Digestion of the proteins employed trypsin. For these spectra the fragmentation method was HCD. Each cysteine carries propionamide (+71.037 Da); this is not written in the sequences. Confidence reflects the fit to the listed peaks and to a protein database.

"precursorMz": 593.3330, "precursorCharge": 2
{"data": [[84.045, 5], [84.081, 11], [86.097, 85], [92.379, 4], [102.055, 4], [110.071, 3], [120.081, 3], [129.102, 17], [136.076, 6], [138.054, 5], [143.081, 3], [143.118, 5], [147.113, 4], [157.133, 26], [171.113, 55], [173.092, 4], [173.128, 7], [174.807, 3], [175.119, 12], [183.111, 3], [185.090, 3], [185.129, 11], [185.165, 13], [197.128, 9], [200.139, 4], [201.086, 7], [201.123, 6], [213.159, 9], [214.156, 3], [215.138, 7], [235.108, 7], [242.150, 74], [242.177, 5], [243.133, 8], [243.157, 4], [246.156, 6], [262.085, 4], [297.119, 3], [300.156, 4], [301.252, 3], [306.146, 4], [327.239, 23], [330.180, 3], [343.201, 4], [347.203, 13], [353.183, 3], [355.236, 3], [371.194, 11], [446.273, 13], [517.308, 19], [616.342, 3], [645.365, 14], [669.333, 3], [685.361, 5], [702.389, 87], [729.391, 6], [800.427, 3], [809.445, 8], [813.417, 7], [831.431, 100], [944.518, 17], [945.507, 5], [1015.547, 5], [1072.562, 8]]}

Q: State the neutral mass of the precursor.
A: The value is 1184.651 Da, the product of (m/z − 1.00728) and 2.

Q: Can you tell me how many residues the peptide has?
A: Its length is 12 residues.

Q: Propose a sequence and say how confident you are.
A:
1. LGAIEGQAVTAR: 0.99

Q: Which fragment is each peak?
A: 831.431 y8; 702.389 y7; 86.097 immonium L/I; 242.150 b3; 171.113 b2; 157.133 int(AI-CO); 327.239 a4; 517.308 y5; 944.518 y9; 645.365 y6; 347.203 y3; 446.273 y4; 175.119 y1; 185.129 int(AI); 371.194 int(GAIE); 243.133 int(IE); 813.417 y8-H2O; 215.138 int(IE-CO); 173.128 int(VT-CO); 201.123 int(VT); 246.156 y2; 143.118 a2; 685.361 y7-NH3; 1015.547 y10; 84.045 immonium E-H2O; 173.092 int(TA); 300.156 int(IEG); 102.055 immonium E; 355.236 b4; 330.180 y3-NH3; 214.156 a3; 183.111 int(VT-H2O)

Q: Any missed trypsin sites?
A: Zero.

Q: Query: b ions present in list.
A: b2, b3 and b4.

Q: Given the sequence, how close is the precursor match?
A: Using the theoretical m/z of 593.3329, one obtains an error of +0.1 ppm.